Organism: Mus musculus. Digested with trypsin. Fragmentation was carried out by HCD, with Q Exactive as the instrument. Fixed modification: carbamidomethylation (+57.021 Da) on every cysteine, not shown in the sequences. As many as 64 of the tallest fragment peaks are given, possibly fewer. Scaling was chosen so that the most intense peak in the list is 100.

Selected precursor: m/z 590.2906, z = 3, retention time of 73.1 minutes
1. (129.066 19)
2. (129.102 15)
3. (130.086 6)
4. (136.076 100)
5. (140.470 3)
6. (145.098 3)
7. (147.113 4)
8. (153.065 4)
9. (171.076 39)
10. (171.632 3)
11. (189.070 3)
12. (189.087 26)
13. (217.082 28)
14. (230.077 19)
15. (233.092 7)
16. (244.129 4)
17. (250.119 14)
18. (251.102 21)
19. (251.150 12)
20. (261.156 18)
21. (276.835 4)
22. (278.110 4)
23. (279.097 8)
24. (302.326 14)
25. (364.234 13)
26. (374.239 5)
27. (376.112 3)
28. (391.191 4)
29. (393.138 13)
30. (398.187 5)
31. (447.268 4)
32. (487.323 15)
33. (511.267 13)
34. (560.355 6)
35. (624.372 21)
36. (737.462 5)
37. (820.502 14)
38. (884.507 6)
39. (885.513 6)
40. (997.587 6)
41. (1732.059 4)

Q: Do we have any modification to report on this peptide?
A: Yes, it is modified: oxidation on M8.

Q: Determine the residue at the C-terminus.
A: K (lysine).

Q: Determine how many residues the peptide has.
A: 14 residues.

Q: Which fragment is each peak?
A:
  147.11 y1
  261.16 y2
  374.24 y3
  487.32 y4
  737.46 y6
  884.51 y7
  997.59 y8
  217.08 b2
  129.10 y1-H2O
  130.09 y1-NH3
  244.13 y2-NH3
  820.50 y7-CH4SO
  189.09 a2
  230.08 int DN
  251.10 int DY-CO
  251.15 int IH
  279.10 int DY
  364.23 int IHL
  393.14 int YDN
  398.19 int M(+15.99)IH
  511.27 int IM(+15.99)IH
  136.08 immonium Y
  885.51 y7 isotope

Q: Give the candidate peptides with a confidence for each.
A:
1. TDYDNYIM(+15.99)IHLINK: 99%

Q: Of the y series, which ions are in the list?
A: y1, y2, y3, y4, y6, y7 and y8.

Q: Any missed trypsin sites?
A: None present.